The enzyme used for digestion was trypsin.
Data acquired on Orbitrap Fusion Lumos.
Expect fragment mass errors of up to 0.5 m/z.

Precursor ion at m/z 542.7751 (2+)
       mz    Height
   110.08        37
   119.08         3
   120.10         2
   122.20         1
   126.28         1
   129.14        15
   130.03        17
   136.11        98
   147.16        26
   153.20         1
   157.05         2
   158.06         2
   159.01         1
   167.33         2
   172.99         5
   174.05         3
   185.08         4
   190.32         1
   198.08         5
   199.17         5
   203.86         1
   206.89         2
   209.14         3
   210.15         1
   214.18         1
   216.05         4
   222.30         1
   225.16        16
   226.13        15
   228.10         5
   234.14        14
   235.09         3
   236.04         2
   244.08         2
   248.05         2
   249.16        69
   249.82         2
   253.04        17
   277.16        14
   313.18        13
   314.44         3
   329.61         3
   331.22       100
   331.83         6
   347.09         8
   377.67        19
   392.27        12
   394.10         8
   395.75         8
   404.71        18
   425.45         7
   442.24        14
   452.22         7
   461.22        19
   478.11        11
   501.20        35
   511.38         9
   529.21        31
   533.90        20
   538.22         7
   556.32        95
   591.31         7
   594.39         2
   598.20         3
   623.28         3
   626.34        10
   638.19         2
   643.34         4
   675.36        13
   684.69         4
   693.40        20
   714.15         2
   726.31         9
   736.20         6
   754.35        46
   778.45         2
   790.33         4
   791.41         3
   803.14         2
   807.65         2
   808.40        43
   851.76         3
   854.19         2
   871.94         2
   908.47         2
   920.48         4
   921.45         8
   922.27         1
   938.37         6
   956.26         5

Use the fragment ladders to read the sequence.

The precursor sits at m/z 542.7751 with charge 2+, so the neutral mass is 1083.536 Da.

The y series goes from the C-terminus, and its starting value is water plus a proton (19.018):
y1 147.16: +128.14 = K/Q
y2 234.14: +86.98 = S
y3 331.22: +97.08 = P
y5 556.32: +225.10 = possibly K/Q + P
y6 693.40: +137.08 = H
y7 808.40: +115.00 = D
y8 921.45: +113.05 = L/I
From the final y ion to the whole peptide (MH+): 163.09 = Y

Starting from a proton (1.007), the b series reads from the N-terminus:
b2 277.16: +276.15 = possibly E + F, or E + M(+15.99), or L/I + Y
b3 392.27: +115.11 = D
b4 529.21: +136.94 = H
b5 626.34: +97.13 = P
b6 754.35: +128.01 = K/Q
b8 938.37: +184.02 = possibly A + L/I, or P + S
Difference between MH+ less water and the last b ion: 128.16 = K/Q

Record: peptide YLDHPQPSK, matched; mass 1083.535 Da, calculated. Caveat: nothing in these steps tells L from I or K from Q.

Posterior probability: 0.99
Identified fragments: 110.08 Imm-H; 129.14 y(1)-H2O; 130.03 y(1)-NH3; 147.16 y(1); 216.05 y(2)-H2O; 234.14 y(2); 249.16 a(2); 277.16 b(2); 313.18 y(3)-H2O; 331.22 y(3); 377.67 b(6)++; 392.27 b(3); 395.75 y(7)-H2O++; 404.71 y(7)++; 442.24 y(4)-NH3; 529.21 b(4); 533.90 precursor-H2O++; 538.22 y(5)-H2O; 556.32 y(5); 626.34 b(5); 675.36 y(6)-H2O; 693.40 y(6); 754.35 b(6); 790.33 y(7)-H2O; 808.40 y(7); 920.48 b(8)-H2O; 921.45 y(8); 922.27 y(8) isotope; 938.37 b(8)